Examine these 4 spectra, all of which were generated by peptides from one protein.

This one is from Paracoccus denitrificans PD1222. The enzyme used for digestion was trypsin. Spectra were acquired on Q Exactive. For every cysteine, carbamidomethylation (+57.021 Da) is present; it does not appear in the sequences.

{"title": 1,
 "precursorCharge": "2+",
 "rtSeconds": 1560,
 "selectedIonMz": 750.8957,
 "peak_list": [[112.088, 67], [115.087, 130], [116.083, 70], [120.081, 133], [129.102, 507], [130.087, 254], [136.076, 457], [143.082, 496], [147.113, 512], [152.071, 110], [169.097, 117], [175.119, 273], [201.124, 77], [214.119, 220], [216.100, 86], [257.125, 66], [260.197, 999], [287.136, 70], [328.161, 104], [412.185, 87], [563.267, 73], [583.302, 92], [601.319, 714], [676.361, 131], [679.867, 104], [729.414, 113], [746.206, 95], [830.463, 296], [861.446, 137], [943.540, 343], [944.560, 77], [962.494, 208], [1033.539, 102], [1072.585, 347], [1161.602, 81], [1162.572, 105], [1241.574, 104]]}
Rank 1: AAANTELTKPEDIK (prob. 99%)
Identified fragments: 115.087 is a2, 129.102 is y1-H2O, 130.087 is y1-NH3, 143.082 is b2, 147.113 is y1, 214.119 is b3, 216.100 is int(NT), 257.125 is int(AAN), 260.197 is y2, 287.136 is int(ANT), 328.161 is b4, 412.185 is b5-NH3, 601.319 is y5, 679.867 is y12^2, 729.414 is y6, 830.463 is y7, 943.540 is y8, 1072.585 is y9

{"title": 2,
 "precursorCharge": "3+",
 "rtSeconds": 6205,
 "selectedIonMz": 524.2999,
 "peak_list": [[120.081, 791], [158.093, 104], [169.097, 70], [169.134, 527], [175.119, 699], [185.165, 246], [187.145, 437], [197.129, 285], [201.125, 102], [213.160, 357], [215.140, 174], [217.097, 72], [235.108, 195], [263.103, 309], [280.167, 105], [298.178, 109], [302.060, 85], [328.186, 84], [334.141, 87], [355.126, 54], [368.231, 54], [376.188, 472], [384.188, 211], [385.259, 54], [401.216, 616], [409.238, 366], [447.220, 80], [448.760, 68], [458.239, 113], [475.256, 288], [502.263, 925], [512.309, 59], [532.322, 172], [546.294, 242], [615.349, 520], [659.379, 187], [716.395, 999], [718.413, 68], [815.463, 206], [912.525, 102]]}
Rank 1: FDIVIAPVTITPER (prob. 99%)
Identified fragments: 120.081 is immonium F, 158.093 is y1-NH3, 169.097 is int(AP), 169.134 is int(PV-CO), 175.119 is y1, 185.165 is int(IV-CO), 187.145 is int(TI-CO), 197.129 is int(PV), 201.125 is int(VT), 213.160 is int(IV), 215.140 is int(TI), 235.108 is a2, 263.103 is b2, 280.167 is int(PVT-H2O), 298.178 is int(PVT), 328.186 is int(DIV), 376.188 is b3, 384.188 is y3-NH3, 401.216 is y3, 475.256 is b4, 502.263 is y4, 512.309 is int(PVTIT), 615.349 is y5, 659.379 is b6, 716.395 is y6, 815.463 is y7, 912.525 is y8

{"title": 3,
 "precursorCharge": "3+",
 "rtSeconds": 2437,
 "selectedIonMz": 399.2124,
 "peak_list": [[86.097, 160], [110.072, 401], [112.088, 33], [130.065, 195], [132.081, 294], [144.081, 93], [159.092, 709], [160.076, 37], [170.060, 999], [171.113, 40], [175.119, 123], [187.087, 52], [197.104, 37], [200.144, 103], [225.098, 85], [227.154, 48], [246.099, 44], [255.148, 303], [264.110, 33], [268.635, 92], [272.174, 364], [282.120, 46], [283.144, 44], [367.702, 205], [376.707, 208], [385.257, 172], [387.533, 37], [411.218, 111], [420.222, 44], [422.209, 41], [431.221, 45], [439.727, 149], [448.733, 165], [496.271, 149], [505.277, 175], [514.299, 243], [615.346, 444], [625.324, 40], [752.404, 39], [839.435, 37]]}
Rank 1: WLGSHTELPR (prob. 99%)
Identified fragments: 86.097 is immonium L/I, 110.072 is immonium H, 112.088 is immonium R-NH3, 159.092 is immonium W, 171.113 is int(LG), 175.119 is y1, 197.104 is int(SH-CO), 225.098 is int(SH), 255.148 is y2-NH3, 264.110 is int(GSH-H2O), 272.174 is y2, 282.120 is int(GSH), 367.702 is y6-H2O^2, 376.707 is y6^2, 385.257 is y3, 411.218 is y7-H2O^2, 420.222 is y7^2, 439.727 is y8-H2O^2, 448.733 is y8^2, 496.271 is y9-H2O^2, 505.277 is y9^2, 514.299 is y4, 615.346 is y5, 752.404 is y6, 839.435 is y7

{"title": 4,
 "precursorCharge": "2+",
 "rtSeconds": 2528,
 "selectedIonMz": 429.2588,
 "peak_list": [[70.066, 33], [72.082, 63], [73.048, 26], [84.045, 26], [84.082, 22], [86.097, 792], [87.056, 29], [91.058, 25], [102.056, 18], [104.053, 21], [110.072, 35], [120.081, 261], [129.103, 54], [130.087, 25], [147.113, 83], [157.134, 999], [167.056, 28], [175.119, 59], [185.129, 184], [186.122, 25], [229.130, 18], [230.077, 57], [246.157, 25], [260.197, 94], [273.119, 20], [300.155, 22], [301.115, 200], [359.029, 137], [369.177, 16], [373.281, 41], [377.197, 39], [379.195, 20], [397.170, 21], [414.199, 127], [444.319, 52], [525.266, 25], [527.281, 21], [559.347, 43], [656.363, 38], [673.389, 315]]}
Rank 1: AINDALLK (prob. 99%)
Identified fragments: 84.082 is immonium K-NH3, 86.097 is immonium L/I, 87.056 is immonium N, 129.103 is y1-H2O, 130.087 is y1-NH3, 147.113 is y1, 157.134 is a2, 185.129 is b2, 230.077 is int(ND), 260.197 is y2, 300.155 is int(DAL), 301.115 is int(NDA), 373.281 is y3, 397.170 is b4-NH3, 414.199 is b4, 444.319 is y4, 559.347 is y5, 656.363 is y6-NH3, 673.389 is y6

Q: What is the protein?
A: Amino acid ABC transporter substrate-binding protein, PAAT family (Pden_0716, A1AZY4).

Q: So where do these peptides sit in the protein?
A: FDIVIAPVTITPER (94-107), AAANTELTKPEDIK (127-140), AINDALLK (237-244), WLGSHTELPR (258-267).

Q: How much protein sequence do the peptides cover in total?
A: Covered residues: 46/272 (17%).